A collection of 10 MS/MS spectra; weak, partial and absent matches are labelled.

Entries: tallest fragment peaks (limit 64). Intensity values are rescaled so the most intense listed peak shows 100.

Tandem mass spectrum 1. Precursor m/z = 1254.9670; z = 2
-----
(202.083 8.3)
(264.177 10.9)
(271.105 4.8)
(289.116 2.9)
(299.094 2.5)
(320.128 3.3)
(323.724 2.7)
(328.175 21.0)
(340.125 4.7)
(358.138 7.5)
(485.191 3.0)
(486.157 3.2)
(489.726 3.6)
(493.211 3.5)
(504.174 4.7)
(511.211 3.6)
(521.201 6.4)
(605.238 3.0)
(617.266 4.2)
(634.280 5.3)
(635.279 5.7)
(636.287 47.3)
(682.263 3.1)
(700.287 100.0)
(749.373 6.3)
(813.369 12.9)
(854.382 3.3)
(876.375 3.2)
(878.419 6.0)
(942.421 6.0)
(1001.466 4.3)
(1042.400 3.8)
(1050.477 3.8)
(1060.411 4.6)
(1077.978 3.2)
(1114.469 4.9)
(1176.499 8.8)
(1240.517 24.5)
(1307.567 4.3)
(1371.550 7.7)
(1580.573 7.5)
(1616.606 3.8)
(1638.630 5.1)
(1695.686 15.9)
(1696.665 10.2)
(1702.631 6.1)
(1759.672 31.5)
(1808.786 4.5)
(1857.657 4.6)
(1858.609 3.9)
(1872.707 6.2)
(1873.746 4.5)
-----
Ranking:
  SNSSYLGSDEMGS[Phospho]GDELPC[Carbamidomethyl]DM[Oxidation]R[Label:13C(6)] (confidence 0.99)
Ion assignments: 202.083 b2 | 264.177 y2-CH4SO | 271.105 b3-H2O | 289.116 b3 | 328.175 y2 | 358.138 b4-H2O | 521.201 b5-H2O | 634.280 b6-H2O | 635.279 b6-NH3 | 636.287 y5-CH4SO | 682.263 y5-H2O | 700.287 y5 | 749.373 y6-CH4SO | 813.369 y6 | 878.419 y7-CH4SO | 942.421 y7 | 1114.469 y9 | 1240.517 y11-H3PO4 | 1371.550 y12-H3PO4 | 1580.573 y13-H2O | 1702.631 y15-H3PO4 | 1759.672 y16-H3PO4 | 1857.657 y16

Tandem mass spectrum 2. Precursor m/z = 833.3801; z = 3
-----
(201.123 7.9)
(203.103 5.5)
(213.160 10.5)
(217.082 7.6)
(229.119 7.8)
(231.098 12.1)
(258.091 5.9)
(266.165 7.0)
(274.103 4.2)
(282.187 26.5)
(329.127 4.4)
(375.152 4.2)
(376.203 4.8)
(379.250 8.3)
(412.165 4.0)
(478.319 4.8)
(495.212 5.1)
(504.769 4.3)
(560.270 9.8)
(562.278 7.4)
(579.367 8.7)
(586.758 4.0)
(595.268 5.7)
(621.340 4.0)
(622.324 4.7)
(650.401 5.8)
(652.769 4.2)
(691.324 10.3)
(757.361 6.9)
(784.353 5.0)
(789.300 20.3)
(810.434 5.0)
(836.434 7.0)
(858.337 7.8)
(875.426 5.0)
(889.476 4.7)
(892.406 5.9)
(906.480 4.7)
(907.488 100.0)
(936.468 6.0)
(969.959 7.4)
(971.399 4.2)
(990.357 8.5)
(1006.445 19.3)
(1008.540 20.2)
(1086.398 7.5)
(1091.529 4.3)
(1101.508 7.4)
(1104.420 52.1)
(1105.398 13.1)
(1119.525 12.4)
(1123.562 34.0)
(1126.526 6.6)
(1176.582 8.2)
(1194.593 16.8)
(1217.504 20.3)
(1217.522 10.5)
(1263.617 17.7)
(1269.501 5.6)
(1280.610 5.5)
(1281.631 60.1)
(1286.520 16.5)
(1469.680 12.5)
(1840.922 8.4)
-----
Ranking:
  R[Label:13C(6)]GSS[Phospho]WESNNLSADTPC[Carbamidomethyl]ATVLDK[Label:2H(4)] (confidence 0.55)
  R[Label:13C(6)]GS[Phospho]SWESNNLSADTPC[Carbamidomethyl]ATVLDK[Label:2H(4)] (confidence 0.45)
The peaks do not settle the modification site.
Ion assignments for the leading candidate: 201.123 int. LS | 213.160 int. VL | 217.082 int. ES | 229.119 int. LD | 258.091 int. PC[Carbamidomethyl] | 266.165 y2 | 274.103 int. SAD | 329.127 int. PC[Carbamidomethyl]A | 375.152 int. SADT | 376.203 b4-H3PO4 | 379.250 y3 | 478.319 y4 | 504.769 y9++ | 560.270 b10-H3PO4++ | 562.278 y10++ | 579.367 y5 | 650.401 y6 | 652.769 b11++ | 691.324 b6-H3PO4 | 789.300 b6 | 810.434 y7 | 889.476 y8-H2O | 892.406 b8-H3PO4 | 907.488 y8 | 1006.445 b9-H3PO4 | 1008.540 y9 | 1086.398 b9-H2O | 1104.420 b9 | 1119.525 b10-H3PO4 | 1123.562 y10 | 1176.582 y11-H2O | 1194.593 y11 | 1217.504 b10 | 1263.617 y12-H2O | 1281.631 y12 | 1286.520 b11-H2O

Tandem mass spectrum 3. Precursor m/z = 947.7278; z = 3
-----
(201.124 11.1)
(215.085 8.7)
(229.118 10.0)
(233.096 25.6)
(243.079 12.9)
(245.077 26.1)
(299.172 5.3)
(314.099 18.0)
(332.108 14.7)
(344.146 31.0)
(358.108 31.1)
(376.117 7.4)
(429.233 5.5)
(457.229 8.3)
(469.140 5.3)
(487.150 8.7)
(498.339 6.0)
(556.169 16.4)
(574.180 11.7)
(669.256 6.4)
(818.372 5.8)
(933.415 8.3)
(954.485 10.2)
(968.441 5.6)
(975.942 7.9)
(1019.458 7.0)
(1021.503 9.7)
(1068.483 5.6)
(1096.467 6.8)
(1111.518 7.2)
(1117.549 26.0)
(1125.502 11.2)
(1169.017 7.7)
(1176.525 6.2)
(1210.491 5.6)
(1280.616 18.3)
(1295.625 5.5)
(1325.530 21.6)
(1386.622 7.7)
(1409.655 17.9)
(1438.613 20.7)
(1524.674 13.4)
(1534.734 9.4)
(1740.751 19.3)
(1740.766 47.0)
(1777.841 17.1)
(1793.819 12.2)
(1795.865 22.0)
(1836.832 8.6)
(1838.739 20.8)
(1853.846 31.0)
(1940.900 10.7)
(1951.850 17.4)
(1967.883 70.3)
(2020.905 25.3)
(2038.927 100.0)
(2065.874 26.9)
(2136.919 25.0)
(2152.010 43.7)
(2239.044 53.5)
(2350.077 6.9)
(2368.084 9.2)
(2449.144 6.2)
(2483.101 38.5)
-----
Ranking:
  EMDESLANLSEDEYYS[Phospho]EEER[Label:13C(6)]NAK[Label:2H(4)] (confidence 0.99)
Ion assignments: 201.124 int. SL | 233.096 a2 | 243.079 b2-H2O | 245.077 int. DE | 299.172 int. LAN | 314.099 int. DES-H2O | 332.108 int. DES | 358.108 b3-H2O | 376.117 b3 | 487.150 b4-H2O | 498.339 y4 | 574.180 b5-H2O | 954.485 y8-H3PO4 | 1117.549 y9-H3PO4 | 1125.502 y18++ | 1169.017 y19++ | 1280.616 y10-H3PO4 | 1409.655 y11-H3PO4 | 1524.674 y12-H3PO4 | 1740.766 y14-H3PO4 | 1838.739 y14 | 1853.846 y15-H3PO4 | 1951.850 y15 | 1967.883 y16-H3PO4 | 2038.927 y17-H3PO4 | 2065.874 y16 | 2136.919 y17 | 2152.010 y18-H3PO4 | 2239.044 y19-H3PO4 | 2368.084 y20-H3PO4 | 2483.101 y21-H3PO4

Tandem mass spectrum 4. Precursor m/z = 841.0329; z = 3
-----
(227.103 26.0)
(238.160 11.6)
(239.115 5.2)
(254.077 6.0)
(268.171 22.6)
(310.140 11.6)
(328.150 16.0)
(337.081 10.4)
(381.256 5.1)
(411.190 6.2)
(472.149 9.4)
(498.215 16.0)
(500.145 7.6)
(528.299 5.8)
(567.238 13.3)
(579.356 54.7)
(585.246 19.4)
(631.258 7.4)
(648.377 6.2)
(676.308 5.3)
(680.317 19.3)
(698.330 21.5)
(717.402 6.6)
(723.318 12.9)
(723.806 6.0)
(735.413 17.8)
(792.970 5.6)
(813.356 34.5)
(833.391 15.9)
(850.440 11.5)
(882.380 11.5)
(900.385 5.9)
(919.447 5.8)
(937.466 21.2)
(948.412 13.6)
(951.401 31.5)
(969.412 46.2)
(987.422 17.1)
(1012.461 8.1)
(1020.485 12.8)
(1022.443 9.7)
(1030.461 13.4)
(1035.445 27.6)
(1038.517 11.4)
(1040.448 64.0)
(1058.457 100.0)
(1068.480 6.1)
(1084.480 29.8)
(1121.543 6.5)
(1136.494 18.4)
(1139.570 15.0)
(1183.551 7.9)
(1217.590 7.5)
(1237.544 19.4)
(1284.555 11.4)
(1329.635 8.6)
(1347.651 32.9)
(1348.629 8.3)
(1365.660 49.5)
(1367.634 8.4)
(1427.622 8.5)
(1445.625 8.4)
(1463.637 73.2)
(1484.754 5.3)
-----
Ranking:
  HTGMASIDSSAPETTSDSS[Phospho]PTLSR[Label:13C(6)] (confidence 0.95)
Ion assignments: 227.103 int. PE | 239.115 b2 | 268.171 y2 | 310.140 int. PET-H2O | 328.150 int. PET | 381.256 y3 | 498.215 b5 | 567.238 b6-H2O | 579.356 y5 | 585.246 b6 | 631.258 int. PETTSD | 648.377 y6-H3PO4 | 680.317 b7-H2O | 698.330 b7 | 723.318 y13-H2O++ | 723.806 y13-NH3++ | 735.413 y7-H3PO4 | 813.356 b8 | 833.391 y7 | 850.440 y8-H3PO4 | 882.380 b9-H2O | 900.385 b9 | 937.466 y9-H3PO4 | 948.412 y8 | 969.412 b10-H2O | 987.422 b10 | 1030.461 a11 | 1035.445 y9 | 1038.517 y10-H3PO4 | 1040.448 b11-H2O | 1058.457 b11 | 1136.494 y10 | 1139.570 y11-H3PO4 | 1237.544 y11 | 1284.555 b13 | 1365.660 y13-H3PO4 | 1445.625 y13-H2O | 1463.637 y13

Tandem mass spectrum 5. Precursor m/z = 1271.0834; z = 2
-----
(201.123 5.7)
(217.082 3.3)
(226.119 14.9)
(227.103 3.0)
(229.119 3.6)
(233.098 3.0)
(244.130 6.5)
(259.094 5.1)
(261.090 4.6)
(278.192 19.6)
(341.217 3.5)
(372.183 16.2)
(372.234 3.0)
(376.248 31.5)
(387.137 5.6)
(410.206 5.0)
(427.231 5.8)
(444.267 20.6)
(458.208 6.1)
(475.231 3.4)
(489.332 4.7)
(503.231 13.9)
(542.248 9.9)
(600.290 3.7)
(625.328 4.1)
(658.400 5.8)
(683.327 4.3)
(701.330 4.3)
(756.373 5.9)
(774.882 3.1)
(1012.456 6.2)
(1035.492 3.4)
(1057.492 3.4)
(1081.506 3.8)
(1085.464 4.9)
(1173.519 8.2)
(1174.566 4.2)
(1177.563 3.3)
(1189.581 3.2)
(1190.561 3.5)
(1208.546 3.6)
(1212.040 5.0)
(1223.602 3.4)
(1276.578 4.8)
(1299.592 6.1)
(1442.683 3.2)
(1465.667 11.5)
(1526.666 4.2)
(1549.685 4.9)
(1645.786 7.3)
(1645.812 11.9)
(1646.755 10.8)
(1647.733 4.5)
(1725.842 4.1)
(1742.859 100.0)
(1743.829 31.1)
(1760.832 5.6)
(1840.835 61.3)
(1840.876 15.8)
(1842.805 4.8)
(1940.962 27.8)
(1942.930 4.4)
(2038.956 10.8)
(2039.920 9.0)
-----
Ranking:
  SGVQMPTPPPSGYNAWDTLPS[Phospho]PR[Label:13C(6)] (confidence 0.99)
Ion assignments: 217.082 int. DT | 226.119 b3-H2O | 244.130 b3 | 278.192 y2 | 372.183 b4 | 444.267 y4-H3PO4 | 458.208 int. QMPT | 503.231 b5 | 542.248 y4 | 600.290 b6 | 658.400 y6-H3PO4 | 683.327 b7-H2O | 701.330 b7 | 756.373 y6 | 774.882 y14-H3PO4++ | 1057.492 y8 | 1190.561 y21-NH3++ | 1299.592 b13 | 1549.685 y13 | 1645.812 y15-H3PO4 | 1646.755 y14 | 1742.859 y16-H3PO4 | 1840.835 y16 | 1940.962 y18-H3PO4 | 2038.956 y18

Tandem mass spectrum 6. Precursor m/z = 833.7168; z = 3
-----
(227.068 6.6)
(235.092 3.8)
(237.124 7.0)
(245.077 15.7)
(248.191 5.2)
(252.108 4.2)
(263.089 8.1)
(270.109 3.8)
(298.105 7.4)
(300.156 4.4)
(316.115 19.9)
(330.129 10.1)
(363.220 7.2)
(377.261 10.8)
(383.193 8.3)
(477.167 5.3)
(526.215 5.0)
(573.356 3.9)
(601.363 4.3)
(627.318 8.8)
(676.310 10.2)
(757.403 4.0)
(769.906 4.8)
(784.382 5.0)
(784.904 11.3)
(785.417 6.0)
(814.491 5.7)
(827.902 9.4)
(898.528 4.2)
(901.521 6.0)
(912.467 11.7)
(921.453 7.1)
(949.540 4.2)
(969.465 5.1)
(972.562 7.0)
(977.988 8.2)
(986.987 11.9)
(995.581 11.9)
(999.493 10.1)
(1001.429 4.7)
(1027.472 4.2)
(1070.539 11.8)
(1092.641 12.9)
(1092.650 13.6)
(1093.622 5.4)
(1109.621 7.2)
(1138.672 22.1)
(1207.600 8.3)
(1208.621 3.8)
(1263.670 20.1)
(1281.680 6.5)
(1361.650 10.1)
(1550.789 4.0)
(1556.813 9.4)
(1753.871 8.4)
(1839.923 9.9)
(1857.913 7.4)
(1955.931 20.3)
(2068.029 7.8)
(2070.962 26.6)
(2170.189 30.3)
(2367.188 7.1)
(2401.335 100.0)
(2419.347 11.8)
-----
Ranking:
  EDALDDSVSSSSVHASPLASS[Phospho]PVR[Label:13C(6)] (confidence 0.75)
  EDALDDSVSSSSVHASPLAS[Phospho]SPVR[Label:13C(6)] (confidence 0.25)
The peaks do not settle the modification site.
Ion assignments for the leading candidate: 227.068 b2-H2O | 245.077 b2 | 298.105 b3-H2O | 300.156 int. DAL | 316.115 b3 | 377.261 y3 | 526.215 b5-H2O | 784.382 y15++ | 814.491 y8-H3PO4 | 827.902 y16++ | 901.521 y9-H3PO4 | 912.467 y8 | 969.465 y19-H2O++ | 972.562 y10-H3PO4 | 986.987 y20-H3PO4++ | 999.493 y9 | 1027.472 y20-NH3++ | 1070.539 y10 | 1109.621 y11-H3PO4 | 1207.600 y11 | 1556.813 y16-H3PO4 | 1753.871 y17 | 1955.931 y19 | 2070.962 y20

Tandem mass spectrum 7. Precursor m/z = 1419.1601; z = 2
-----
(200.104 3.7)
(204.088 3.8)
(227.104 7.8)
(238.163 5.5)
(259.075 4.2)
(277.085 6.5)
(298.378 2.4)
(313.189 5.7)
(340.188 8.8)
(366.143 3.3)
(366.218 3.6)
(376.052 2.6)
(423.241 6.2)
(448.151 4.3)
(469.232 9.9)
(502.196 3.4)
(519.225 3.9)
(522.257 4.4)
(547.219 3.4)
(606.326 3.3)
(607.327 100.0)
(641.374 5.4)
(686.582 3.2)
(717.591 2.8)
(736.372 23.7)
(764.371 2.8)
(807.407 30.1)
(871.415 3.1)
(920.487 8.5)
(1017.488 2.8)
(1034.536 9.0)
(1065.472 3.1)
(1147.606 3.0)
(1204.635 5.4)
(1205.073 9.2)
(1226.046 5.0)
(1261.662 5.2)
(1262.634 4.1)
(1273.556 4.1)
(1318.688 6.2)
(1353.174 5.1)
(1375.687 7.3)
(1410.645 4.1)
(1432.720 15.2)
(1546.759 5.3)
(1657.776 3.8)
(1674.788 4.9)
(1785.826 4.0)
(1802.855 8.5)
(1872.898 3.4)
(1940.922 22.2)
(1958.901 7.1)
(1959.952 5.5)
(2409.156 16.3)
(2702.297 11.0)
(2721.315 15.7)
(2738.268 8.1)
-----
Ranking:
  QALPELES[Phospho]SQQNGGGGGLNIAEPSGGAGR[Label:13C(6)] (confidence 0.60)
  QALPELESS[Phospho]QQNGGGGGLNIAEPSGGAGR[Label:13C(6)] (confidence 0.35)
The peaks do not settle the modification site.
Ion assignments for the leading candidate: 200.104 b2 | 227.104 int. PE | 238.163 y2 | 313.189 b3 | 340.188 int. LPE | 366.218 y4 | 423.241 y5 | 469.232 int. PELE | 522.257 b5-NH3 | 607.327 y7 | 736.372 y8 | 764.371 b7-NH3 | 807.407 y9 | 920.487 y10 | 1017.488 y11-NH3 | 1034.536 y11 | 1147.606 y12 | 1204.635 y13 | 1261.662 y14 | 1273.556 b11-H2O | 1318.688 y15 | 1375.687 y16 | 1410.645 parent-NH3++ | 1432.720 y17 | 1546.759 y18 | 1657.776 y19-NH3 | 1785.826 y20-NH3 | 1802.855 y20 | 1872.898 y21-NH3 | 1958.901 y22-H3PO4

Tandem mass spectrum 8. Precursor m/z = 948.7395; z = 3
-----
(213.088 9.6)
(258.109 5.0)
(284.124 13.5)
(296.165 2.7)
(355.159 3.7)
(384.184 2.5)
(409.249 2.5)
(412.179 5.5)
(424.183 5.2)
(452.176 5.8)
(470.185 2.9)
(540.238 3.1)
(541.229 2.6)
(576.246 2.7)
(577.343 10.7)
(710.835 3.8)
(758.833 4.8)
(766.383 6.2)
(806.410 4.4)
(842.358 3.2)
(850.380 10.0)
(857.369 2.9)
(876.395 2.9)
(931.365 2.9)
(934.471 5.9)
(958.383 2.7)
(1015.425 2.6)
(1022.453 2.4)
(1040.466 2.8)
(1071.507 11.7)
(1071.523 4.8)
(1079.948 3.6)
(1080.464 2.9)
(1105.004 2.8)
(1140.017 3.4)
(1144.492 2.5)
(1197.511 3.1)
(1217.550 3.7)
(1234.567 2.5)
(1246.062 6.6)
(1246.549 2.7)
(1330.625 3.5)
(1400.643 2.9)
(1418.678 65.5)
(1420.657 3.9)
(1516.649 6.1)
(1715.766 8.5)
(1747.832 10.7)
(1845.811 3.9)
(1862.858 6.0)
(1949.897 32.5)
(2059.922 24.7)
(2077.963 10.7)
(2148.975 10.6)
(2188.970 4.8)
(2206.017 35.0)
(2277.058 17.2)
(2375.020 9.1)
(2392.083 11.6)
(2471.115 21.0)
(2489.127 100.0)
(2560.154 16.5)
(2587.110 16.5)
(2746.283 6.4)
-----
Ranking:
  ADAPDAGAQSDSELPSYHQNDVS[Phospho]LDR[Label:13C(6)] (confidence 0.99)
Ion assignments: 213.088 int. PD | 258.109 b3 | 284.124 int. DAP | 296.165 y2 | 355.159 b4 | 409.249 y3 | 412.179 int. PDAGA | 452.176 b5-H2O | 470.185 b5 | 540.238 int. PDAGAQ | 541.229 b6 | 576.246 y4 | 577.343 y5-H3PO4 | 758.833 y12++ | 766.383 y13-H3PO4++ | 806.410 y7-H3PO4 | 934.471 y8-H3PO4 | 1015.425 y8-NH3 | 1071.523 y9-H3PO4 | 1079.948 y18-NH3++ | 1234.567 y10-H3PO4 | 1418.678 y12-H3PO4 | 1516.649 y12 | 1747.832 y15-H3PO4 | 1845.811 y15 | 1862.858 y16-H3PO4 | 1949.897 y17-H3PO4 | 2077.963 y18-H3PO4 | 2148.975 y19-H3PO4 | 2206.017 y20-H3PO4 | 2277.058 y21-H3PO4 | 2375.020 y21 | 2392.083 y22-H3PO4 | 2489.127 y23-H3PO4 | 2560.154 y24-H3PO4 | 2587.110 y23

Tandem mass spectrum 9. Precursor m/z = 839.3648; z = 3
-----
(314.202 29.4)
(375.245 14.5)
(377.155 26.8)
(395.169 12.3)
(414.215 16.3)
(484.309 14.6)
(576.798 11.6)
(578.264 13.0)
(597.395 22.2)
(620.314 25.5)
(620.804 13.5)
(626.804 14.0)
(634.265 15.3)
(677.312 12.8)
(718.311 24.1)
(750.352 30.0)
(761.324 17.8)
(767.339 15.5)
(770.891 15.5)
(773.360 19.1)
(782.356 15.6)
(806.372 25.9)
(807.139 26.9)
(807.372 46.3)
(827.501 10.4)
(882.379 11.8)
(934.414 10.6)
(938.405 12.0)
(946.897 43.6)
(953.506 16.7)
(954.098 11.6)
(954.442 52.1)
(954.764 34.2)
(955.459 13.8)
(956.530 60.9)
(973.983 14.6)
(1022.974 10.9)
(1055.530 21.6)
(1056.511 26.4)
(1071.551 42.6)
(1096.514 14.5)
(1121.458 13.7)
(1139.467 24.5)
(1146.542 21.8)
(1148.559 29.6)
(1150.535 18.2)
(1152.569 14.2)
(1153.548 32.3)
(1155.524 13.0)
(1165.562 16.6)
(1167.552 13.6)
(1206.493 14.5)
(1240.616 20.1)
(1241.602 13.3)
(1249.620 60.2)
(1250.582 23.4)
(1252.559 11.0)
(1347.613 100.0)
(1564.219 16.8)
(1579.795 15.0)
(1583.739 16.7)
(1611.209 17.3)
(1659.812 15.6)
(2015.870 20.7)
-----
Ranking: none found

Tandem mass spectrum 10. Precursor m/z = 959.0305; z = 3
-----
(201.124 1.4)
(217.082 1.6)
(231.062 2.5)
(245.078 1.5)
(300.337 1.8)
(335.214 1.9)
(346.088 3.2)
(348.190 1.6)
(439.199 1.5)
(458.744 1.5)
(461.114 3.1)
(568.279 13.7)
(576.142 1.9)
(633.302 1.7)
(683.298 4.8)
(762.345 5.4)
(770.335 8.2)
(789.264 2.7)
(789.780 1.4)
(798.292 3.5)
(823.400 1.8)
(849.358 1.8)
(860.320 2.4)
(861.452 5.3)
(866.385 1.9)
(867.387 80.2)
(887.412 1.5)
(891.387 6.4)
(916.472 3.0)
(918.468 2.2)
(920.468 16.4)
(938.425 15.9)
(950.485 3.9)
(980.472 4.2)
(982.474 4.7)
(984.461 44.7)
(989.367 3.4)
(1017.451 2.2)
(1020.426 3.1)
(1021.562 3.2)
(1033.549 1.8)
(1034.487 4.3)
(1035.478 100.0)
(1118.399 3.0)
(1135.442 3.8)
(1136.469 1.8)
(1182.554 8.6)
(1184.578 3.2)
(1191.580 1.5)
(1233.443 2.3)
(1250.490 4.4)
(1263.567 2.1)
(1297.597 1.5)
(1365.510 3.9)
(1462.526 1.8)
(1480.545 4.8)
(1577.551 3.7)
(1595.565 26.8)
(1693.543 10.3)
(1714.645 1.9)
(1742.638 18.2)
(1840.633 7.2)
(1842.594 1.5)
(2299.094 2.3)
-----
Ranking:
  DDDDDDVSFAK[Label:2H(4)]WM[Oxidation]SS[Phospho]FWGHS[Phospho]WR[Label:13C(6)] (confidence 0.20)
  DDDDDDVSFAK[Label:2H(4)]WM[Oxidation]S[Phospho]SFWGHS[Phospho]WR[Label:13C(6)] (confidence 0.15)
  DDDDDDVSFAK[Label:2H(4)]WM[Oxidation]S[Phospho]S[Phospho]FWGHSWR[Label:13C(6)] (confidence 0.10)
  DDDDDDVS[Phospho]FAK[Label:2H(4)]WM[Oxidation]SSFWGHS[Phospho]WR[Label:13C(6)] (confidence 0.05)
  something else (confidence 0.50)
The peaks do not settle the modification site.
Ion assignments for the leading candidate: 231.062 b2 | 346.088 b3 | 461.114 b4 | 576.142 b5 | 1462.526 y10

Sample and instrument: The sample was sourced from Homo sapiens. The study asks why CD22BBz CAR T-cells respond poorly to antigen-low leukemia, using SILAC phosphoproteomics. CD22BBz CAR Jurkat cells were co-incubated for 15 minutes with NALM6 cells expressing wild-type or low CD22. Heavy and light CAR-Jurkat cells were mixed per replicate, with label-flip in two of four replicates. Enzyme used for proteolysis: trypsin. The mass spectrometer used for acquisition was Q Exactive HF-X. Multiply charged fragments may be listed at their singly charged m/z, since the data were charge-deconvoluted.